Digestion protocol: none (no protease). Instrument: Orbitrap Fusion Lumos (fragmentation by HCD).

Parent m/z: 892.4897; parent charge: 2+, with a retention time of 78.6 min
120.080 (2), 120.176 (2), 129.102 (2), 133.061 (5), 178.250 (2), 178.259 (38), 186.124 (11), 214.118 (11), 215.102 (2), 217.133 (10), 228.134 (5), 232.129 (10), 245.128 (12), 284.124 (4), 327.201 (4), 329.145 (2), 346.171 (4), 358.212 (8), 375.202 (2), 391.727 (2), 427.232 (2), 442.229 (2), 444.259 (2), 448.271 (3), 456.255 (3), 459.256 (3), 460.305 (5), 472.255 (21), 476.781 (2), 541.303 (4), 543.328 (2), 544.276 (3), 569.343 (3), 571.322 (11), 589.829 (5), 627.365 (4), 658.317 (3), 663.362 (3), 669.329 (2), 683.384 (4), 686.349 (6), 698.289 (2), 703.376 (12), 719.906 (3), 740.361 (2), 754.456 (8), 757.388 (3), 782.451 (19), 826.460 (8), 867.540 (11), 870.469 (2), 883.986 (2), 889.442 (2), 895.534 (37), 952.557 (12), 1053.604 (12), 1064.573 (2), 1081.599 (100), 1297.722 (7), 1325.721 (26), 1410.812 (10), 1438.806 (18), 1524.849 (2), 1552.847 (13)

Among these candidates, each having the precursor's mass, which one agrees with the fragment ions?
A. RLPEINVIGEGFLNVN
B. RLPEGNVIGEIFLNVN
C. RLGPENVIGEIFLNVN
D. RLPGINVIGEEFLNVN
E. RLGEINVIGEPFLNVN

Option: E; peptide: RLGEINVIGEPFLNVN.

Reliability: 99%
Peak annotations: b10 at 1081.599; b8 at 895.534; b12 at 1325.721; int(PFLN) at 472.255; b7 at 782.451; b13 at 1438.806; b14 at 1552.847; b9 at 952.557; y6 at 703.376; a10 at 1053.604; int(PF) at 245.128; a8 at 867.540; int(PFLNV) at 571.322; y2-H2O at 214.118; y2 at 232.129; int(PF-CO) at 217.133; a13 at 1410.812; b15++ at 826.460; a7 at 754.456; int(PFL) at 358.212; a12 at 1297.722; y6-NH3 at 686.349; int(IN) at 228.134; y1 at 133.061; b11++ at 589.829; b10++ at 541.303; b6 at 683.384; y3 at 346.171; int(INV) at 327.201; int(GEP) at 284.124; b4 at 456.255; b12++ at 663.362; b8++ at 448.271; b13++ at 719.906; b5 at 569.343; y4 at 459.256; b10-NH3 at 1064.573; a14 at 1524.849; immonium F at 120.080; b9++ at 476.781; y2-NH3 at 215.102; y3-NH3 at 329.145; y4-NH3 at 442.229; y8 at 889.442; int(FLN) at 375.202